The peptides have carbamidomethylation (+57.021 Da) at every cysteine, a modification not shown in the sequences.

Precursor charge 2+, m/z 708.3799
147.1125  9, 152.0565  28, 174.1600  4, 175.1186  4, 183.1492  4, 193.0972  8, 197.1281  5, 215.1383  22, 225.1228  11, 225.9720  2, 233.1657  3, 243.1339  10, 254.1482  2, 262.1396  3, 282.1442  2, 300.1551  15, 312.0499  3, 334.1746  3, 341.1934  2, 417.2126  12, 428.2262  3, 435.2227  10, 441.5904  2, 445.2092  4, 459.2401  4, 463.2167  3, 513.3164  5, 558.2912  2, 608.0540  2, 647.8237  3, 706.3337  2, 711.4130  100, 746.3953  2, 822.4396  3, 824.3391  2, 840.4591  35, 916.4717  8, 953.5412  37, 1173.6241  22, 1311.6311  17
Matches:
1. EIGYLEPTPIQR (very strong, 99%)
PTMs: none; Precursor error: -0.3 ppm; From protein: Probable ATP-dependent RNA helicase DDX23 (ddx-23, Q95QN2); Residues: 318-329; Organism: Caenorhabditis elegans; Precursor neutral mass: 1414.745 Da; Stretches of unproven order: E1-I2, P7-T8, P9-Q11
Peak annotations: {"175.1186": "y1", "215.1383": "a2", "225.1228": "b2-H2O", "243.1339": "b2", "282.1442": "b3-H2O", "300.1551": "b3", "334.1746": "int IGY", "435.2227": "a4", "445.2092": "b4-H2O", "463.2167": "b4", "513.3164": "y4", "558.2912": "b5-H2O", "711.4130": "y6", "822.4396": "y7-H2O", "840.4591": "y7", "953.5412": "y8", "1173.6241": "y10"}

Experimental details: Sample: Caenorhabditis elegans. Sample conditions: material: whole worm lysate, RNA bait pulldown; time: gravid adult; medium: NGM plates with E. coli HB101. The enzyme used for digestion was trypsin. Recorded on Q Exactive. Fragment m/z values are singly charged equivalents where a charge could be assigned, and as recorded otherwise.